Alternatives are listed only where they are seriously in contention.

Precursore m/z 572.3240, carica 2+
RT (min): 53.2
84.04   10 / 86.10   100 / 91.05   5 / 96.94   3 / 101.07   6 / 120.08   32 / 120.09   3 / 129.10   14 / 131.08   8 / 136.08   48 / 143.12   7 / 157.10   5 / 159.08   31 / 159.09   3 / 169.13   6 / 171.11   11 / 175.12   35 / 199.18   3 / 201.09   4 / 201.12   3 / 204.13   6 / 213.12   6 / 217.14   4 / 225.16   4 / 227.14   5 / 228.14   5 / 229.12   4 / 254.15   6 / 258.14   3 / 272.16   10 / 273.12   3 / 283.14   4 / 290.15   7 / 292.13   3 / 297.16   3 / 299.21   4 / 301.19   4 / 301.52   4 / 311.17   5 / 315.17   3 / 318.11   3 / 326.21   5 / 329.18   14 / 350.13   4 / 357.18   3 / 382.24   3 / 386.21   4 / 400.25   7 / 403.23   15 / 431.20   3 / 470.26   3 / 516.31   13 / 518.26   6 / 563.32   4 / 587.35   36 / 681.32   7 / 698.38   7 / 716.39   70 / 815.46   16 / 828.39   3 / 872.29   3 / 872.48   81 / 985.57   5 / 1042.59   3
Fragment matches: 175.12 y1, 290.15 y2, 403.23 y3, 516.31 y4, 587.35 y5, 716.39 y6, 815.46 y7, 872.48 y8, 985.57 y9, 1042.59 y10, 159.08 b2, 272.16 b3, 329.18 b4, 273.12 y2-NH3, 386.21 y3-NH3, 698.38 y6-H2O, 254.15 b3-H2O, 311.17 b4-H2O, 131.08 a2, 301.19 a4, 563.32 precursor-H2O^2, 129.10 int. GV-CO, 143.12 int. GL-CO, 157.10 int. GV, 171.11 int. GL, 201.09 int. EA, 201.12 int. VE-CO, 228.14 int. GLG, 229.12 int. VE, 357.18 int. GVEA, 84.04 immonium E-H2O, 86.10 immonium L/I
Putative peptide: TGLGVEALLDR
Est. probability: 99%
Modifications: none; Error: +3.4 ppm; Share of listed intensity explained: 73%; Backbone bonds with an ion: 10 of 10; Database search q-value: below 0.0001; Source protein: Elongation factor 4 (lepA, A0ABY6I518); Order not shown by the fragments: none
Probably mixed in: LMDAYQYFYDAQGK [z=3] - 204.13 y2, 431.20 b4, 518.26 y5, 681.32 y6, 828.39 y7

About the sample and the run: The sample comes from Streptomyces peucetius subsp. caesius. Digestion enzyme: trypsin. The fragmentation method was HCD, and the measurements were made on Q Exactive HF.